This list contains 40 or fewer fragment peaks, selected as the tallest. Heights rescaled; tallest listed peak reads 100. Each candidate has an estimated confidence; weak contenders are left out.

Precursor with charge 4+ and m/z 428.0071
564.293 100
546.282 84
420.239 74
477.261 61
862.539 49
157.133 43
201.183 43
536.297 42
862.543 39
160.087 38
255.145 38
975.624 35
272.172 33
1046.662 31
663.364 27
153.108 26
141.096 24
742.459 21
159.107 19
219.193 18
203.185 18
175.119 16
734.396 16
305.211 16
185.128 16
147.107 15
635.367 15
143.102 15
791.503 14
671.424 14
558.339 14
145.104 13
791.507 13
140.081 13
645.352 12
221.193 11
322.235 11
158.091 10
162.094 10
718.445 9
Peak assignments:
y1: 175.12
y2: 272.17
y4: 791.50
y5: 862.54
y6: 975.62
y7: 1046.66
b1: 420.24
b2: 477.26
b3: 564.29
b4: 663.36
b5: 734.40
y1-NH3: 158.09
y2-NH3: 255.15
b3-H2O: 546.28
b4-H2O: 645.35
a3: 536.30
a4: 635.37
int(AI-CO): 157.13
int(AI): 185.13
tag ion: 305.21
Call: [iTRAQ8plex]-DGSVAIASK[iTRAQ8plex]PR
Match confidence: near certain
Mods: an iTRAQ 8-plex tag on the N-terminus and an iTRAQ 8-plex tag on K9; Molecular formula: C60[13C]14H129N21[15N]2O22; Monoisotopic mass: 1708.0093 Da; Share of listed intensity explained: 65%; Order not fixed by the main ion series: S8-K9

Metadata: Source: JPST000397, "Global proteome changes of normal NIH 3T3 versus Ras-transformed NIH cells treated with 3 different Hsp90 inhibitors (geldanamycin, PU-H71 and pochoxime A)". The sample was prepared from Mus musculus. Sample conditions: material: cultured fibroblast cells; time: 24 h treatment; medium: DMEM with 10% fetal bovine serum; mixed in run: normal NIH-3T3 and Ras-transformed NIH-3T3 cells treated with vehicle (DMSO), geldanamycin, PU-H71 or pochoxime A. The protein sample was treated with trypsin for digestion. The measurements were made on TripleTOF 5600.